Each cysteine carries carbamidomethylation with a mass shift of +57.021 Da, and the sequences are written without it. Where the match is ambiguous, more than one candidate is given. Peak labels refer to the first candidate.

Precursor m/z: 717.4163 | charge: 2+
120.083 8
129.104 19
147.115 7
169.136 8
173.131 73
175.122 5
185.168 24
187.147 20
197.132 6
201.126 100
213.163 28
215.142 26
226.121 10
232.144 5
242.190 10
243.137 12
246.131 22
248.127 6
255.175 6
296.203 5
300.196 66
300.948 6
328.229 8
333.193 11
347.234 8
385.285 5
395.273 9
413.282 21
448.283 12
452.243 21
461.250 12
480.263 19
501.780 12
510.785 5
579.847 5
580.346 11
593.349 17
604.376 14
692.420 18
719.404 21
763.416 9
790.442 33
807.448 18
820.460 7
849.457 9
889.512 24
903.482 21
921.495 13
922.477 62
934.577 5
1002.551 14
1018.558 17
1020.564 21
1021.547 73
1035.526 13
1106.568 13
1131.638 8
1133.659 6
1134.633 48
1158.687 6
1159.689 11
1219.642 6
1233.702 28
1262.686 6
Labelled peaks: 175.12 y1, 232.14 y2, 333.19 y3, 480.26 y4, 593.35 y5, 692.42 y6, 807.45 y7, 922.48 y8, 1021.55 y9, 1134.63 y10, 1233.70 y11, 201.13 b2, 300.20 b3, 413.28 b4, 395.27 b4-H2O, 173.13 a2, 385.29 a4, 185.17 internal-VL-CO, 213.16 internal-VL, 120.08 imm F
Peptide call: TVVLVDDVLFTGR
Conf.: very high, 99%
Modified residues: none | Theoretical neutral mass: 1432.7926 Da | Share of listed intensity explained: 54% | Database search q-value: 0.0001 | Protein: Bifunctional protein PyrR (pyrR, A0A1D2KVV7) | Neutral mass: 1432.818 Da
Another precursor seems to contribute: TLLAGEGIDFEIR, 2+, precursor 717.40. Ions: 215.14 b2, 328.23 b3, 849.46 y7, 1035.53 y9, 1106.57 y10, 1219.64 y11

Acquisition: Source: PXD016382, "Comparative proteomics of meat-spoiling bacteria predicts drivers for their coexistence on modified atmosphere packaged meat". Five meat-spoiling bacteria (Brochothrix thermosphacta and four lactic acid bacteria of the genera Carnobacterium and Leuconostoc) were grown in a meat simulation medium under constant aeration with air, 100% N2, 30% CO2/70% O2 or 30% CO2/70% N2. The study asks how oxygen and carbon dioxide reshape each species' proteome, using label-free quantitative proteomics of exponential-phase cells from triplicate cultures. Sample details: material: bacterial cells; medium: meat simulation medium; time: exponential growth phase. Enzyme used for proteolysis: trypsin. The peptide ions were fragmented by HCD; the mass spectrometer was Q Exactive HF-X.